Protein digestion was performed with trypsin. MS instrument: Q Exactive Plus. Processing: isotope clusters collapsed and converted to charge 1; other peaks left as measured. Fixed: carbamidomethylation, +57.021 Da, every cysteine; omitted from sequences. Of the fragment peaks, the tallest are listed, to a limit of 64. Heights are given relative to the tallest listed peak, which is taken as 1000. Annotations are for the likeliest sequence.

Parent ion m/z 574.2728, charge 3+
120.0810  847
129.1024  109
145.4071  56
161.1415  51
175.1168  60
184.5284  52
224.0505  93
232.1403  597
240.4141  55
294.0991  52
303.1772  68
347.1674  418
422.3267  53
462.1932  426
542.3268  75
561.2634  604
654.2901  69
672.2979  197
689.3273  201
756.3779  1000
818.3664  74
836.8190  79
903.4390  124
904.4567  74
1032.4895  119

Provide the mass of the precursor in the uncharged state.
Multiplying (m/z − 1.00728) by 3 gives a neutral mass of 1719.797 Da.

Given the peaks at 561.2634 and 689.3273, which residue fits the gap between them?
Observed 128.0639, residue mass 128.0586, matched to glutamine (Q).

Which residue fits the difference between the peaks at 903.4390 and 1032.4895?
For a gap of 129.0505, the match is glutamate (E), with residue mass 129.0426.

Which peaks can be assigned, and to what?
175.1168 y1, 232.1403 y2, 347.1674 y3, 462.1932 y4, 561.2634 y5, 689.3273 y6, 818.3664 y7, 756.3779 b6, 903.4390 b7, 1032.4895 b8, 672.2979 y6-NH3, 120.0810 immonium F

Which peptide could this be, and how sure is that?
HRYIGEFEQVDDGR
ID confidence: high, 99%

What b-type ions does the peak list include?
b6, b7 and b8.

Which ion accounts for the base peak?
At m/z 756.3779: b6, corresponding to the first 6 residues (HRYIGE), charge 1+.

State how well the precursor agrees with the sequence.
The calculated m/z is 574.2728, so the error is 0.0 ppm.

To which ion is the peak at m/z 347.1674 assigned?
You are looking at y3 at m/z 347.1674, which corresponds to the last 3 residues (DGR), charge 1+.